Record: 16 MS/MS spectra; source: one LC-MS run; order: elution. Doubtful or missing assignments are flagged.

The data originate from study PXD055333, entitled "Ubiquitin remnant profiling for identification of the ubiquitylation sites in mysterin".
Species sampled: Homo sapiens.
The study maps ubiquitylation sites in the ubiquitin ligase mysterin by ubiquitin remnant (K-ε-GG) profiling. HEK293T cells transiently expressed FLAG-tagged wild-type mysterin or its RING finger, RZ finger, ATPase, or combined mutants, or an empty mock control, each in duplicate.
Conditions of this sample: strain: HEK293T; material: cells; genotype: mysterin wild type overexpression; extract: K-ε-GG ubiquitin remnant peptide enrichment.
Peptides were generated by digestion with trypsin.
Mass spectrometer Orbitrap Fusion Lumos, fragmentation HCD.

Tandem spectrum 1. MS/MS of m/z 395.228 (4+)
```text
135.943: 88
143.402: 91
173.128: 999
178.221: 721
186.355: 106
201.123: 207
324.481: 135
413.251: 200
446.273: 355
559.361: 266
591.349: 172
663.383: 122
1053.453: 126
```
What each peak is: none made
Suggested sequence: none found
Observed mass: 1576.883 Da

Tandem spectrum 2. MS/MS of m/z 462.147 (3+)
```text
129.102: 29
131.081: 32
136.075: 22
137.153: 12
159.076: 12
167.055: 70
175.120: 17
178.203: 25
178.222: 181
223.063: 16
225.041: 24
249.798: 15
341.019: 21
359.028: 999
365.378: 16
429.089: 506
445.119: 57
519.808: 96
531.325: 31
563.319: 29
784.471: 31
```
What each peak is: none made
Suggested sequence: no peptide assigned
Observed mass: 1383.419 Da

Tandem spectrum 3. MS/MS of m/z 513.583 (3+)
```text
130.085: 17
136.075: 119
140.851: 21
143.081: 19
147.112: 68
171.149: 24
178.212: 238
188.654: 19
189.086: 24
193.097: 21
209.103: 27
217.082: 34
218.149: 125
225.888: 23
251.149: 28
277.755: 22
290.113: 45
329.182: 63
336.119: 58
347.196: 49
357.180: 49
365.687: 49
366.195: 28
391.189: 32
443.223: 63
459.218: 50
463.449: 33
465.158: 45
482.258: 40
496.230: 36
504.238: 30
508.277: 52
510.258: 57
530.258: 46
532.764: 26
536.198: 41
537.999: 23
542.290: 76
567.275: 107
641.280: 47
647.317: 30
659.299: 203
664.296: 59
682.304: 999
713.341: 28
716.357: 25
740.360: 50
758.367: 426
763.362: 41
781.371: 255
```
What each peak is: none made
Suggested sequence: no reliable match
Observed mass: 1537.727 Da

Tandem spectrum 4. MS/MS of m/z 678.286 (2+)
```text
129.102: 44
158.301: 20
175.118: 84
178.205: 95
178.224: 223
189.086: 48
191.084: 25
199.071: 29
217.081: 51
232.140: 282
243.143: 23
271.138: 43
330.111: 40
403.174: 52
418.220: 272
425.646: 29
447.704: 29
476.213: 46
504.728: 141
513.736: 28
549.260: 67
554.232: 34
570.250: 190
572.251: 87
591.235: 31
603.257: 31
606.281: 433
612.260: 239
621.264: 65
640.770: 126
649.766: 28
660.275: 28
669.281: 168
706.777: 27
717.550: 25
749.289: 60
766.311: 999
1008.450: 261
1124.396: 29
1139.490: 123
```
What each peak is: 175.12: y1 | 232.14: y2 | 418.22: y3 | 549.26: y4 | 606.28: y5 | 766.31: y6 | 1008.45: y7 | 504.73: y7++ | 1139.49: y8 | 570.25: y8++ | 217.08: b2 | 591.24: b9++ | 749.29: y6-NH3 | 199.07: b2-H2O | 330.11: b3-H2O | 572.25: b4-H2O | 189.09: a2 | 669.28: precursor-H2O++ | 403.17: internal K(gg)C(cam)
Suggested sequence: ESMK(gg)C(cam)GMWGR (high, 99%)
Share of listed intensity explained: 73%
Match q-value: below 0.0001
Source protein: RNA-binding protein RO60 (RO60, P10155)
Protein's organism: Homo sapiens
Observed mass: 1354.557 Da
Residues the ladder does not order: E1-S2

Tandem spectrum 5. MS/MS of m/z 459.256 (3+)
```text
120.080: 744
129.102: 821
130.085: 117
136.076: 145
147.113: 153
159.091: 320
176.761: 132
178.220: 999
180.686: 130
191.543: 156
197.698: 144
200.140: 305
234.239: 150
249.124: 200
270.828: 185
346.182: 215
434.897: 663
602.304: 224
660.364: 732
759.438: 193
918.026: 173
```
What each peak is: none made
Suggested sequence: none found
Observed mass: 1374.746 Da

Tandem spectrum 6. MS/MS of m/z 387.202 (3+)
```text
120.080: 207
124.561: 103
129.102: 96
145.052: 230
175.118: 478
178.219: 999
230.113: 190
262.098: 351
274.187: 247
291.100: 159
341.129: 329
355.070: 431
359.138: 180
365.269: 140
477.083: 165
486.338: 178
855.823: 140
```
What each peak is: none made
Suggested sequence: no reliable match
Observed mass: 1158.584 Da

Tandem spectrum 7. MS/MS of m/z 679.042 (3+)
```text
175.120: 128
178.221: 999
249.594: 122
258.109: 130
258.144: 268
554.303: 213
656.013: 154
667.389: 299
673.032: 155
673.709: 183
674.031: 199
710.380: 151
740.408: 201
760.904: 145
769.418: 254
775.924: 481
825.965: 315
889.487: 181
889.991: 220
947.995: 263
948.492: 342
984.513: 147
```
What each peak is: none made
Suggested sequence: unidentified
Observed mass: 2034.104 Da

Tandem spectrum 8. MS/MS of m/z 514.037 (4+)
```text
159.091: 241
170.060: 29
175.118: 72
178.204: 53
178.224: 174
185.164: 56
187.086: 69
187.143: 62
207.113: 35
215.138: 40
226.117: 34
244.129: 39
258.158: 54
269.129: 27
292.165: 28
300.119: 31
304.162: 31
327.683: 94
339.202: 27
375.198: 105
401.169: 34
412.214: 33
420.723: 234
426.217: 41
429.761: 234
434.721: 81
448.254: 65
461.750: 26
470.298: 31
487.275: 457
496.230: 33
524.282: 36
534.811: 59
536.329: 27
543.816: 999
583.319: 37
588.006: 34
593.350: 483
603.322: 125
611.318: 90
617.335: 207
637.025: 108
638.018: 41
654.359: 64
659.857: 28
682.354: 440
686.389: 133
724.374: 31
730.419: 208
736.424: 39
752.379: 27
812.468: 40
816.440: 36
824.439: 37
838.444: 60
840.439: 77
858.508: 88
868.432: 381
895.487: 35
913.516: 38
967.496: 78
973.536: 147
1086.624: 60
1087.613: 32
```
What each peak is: none made
Suggested sequence: unknown
Observed mass: 2052.119 Da

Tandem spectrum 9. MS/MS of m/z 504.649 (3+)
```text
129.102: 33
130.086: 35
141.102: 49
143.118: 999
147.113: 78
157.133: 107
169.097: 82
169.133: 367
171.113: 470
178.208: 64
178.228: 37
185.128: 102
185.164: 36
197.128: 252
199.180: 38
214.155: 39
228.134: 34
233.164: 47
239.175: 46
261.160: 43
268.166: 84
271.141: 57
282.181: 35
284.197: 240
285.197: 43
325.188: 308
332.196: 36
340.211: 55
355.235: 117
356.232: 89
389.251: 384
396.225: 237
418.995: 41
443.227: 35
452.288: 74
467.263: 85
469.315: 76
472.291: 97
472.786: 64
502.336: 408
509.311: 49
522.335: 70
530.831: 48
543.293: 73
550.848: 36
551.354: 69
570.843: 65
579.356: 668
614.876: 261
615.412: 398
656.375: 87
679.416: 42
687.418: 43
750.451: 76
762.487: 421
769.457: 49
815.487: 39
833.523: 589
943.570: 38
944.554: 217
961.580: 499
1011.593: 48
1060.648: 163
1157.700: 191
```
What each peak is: none made
Suggested sequence: unassigned
Observed mass: 1510.925 Da

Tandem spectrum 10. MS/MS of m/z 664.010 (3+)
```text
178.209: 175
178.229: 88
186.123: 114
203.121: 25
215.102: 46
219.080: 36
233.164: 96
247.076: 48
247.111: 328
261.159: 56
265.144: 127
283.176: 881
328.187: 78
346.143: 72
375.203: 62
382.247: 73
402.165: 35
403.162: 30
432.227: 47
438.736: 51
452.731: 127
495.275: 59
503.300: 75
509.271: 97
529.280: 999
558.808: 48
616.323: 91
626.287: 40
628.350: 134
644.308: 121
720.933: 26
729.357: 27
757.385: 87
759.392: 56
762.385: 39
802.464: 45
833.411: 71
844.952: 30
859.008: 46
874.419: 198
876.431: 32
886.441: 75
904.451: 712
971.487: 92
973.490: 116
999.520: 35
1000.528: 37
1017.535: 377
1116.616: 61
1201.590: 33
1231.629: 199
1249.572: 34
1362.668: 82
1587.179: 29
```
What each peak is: none made
Suggested sequence: none found
Observed mass: 1989.008 Da

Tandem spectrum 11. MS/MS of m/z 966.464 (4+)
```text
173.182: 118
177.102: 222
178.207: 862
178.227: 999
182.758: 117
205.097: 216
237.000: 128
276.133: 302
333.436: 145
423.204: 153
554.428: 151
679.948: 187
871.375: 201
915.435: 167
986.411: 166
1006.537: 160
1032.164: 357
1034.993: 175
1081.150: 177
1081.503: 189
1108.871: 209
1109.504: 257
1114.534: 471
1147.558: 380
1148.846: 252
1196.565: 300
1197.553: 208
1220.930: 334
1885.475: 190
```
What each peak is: none made
Suggested sequence: unassigned
Observed mass: 3861.827 Da

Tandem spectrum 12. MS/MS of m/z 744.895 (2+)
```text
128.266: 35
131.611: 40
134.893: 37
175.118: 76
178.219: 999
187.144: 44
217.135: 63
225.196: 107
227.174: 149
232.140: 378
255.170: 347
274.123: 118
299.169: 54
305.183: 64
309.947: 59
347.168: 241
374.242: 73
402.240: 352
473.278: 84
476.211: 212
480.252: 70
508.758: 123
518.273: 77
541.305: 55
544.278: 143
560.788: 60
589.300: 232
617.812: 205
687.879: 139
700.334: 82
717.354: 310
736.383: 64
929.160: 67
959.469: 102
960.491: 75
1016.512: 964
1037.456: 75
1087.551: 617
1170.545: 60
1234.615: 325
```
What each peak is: none made
Suggested sequence: none found
Observed mass: 1487.775 Da

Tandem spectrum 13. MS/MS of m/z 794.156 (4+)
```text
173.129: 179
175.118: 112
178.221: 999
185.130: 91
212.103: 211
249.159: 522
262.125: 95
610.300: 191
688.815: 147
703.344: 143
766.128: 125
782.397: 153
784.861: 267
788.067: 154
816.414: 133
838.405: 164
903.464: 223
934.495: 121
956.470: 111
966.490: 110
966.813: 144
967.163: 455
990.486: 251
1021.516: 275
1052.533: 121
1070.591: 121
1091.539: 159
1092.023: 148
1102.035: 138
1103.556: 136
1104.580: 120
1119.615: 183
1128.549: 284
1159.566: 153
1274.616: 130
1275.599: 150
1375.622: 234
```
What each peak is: 175.12: y1 | 934.50: y17++ | 1104.58: y20++ | 838.41: b6 | 610.30: b9++ | 1274.62: b21++
Suggested sequence: K(gg)AHSYHQPRSPGPDYSLRLENVPAPSR (low, 40%)
Observed mass: 3172.595 Da

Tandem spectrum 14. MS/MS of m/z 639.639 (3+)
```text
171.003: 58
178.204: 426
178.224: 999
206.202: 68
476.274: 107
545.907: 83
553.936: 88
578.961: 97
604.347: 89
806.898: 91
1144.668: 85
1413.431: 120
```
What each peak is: 476.27: y3 | 604.35: y4
Suggested sequence: EDIQQFFEEFQSK(gg)K (low, 55%)
Observed mass: 1915.895 Da

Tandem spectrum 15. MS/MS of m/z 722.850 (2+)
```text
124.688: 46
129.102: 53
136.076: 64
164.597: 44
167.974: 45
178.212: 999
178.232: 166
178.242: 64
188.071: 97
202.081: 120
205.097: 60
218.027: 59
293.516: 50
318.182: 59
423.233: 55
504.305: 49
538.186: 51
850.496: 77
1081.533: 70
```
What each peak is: none made
Suggested sequence: unidentified
Observed mass: 1443.685 Da

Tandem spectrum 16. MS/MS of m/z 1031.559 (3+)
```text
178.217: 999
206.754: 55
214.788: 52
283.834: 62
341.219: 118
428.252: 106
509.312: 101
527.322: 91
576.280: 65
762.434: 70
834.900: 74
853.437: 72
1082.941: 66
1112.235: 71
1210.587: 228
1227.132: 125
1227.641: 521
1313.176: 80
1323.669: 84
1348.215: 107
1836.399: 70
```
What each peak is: none made
Suggested sequence: none found
Observed mass: 3091.655 Da